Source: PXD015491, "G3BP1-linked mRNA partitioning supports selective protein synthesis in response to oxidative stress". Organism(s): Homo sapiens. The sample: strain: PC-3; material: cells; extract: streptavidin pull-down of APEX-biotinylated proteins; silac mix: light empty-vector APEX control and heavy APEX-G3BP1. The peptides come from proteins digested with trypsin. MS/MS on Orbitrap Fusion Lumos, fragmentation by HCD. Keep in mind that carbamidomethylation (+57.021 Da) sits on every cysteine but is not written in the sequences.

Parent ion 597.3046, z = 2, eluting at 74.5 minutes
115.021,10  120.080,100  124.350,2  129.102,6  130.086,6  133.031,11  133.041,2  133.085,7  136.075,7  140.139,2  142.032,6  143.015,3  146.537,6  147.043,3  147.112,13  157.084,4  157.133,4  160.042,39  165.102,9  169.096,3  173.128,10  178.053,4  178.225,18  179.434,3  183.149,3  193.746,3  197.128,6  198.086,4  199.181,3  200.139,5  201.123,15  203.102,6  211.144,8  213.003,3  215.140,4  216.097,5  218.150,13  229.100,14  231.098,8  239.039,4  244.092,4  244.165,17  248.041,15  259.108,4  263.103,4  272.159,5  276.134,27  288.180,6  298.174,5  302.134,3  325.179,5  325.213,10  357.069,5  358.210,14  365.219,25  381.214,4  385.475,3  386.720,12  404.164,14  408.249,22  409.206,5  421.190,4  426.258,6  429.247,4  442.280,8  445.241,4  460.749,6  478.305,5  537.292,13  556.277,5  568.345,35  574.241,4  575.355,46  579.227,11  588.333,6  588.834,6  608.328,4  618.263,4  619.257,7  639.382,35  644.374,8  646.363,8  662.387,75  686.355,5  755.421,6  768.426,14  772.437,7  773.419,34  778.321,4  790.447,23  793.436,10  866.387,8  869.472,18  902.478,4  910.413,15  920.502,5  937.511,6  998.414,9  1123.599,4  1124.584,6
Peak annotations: -
Candidate: no peptide assigned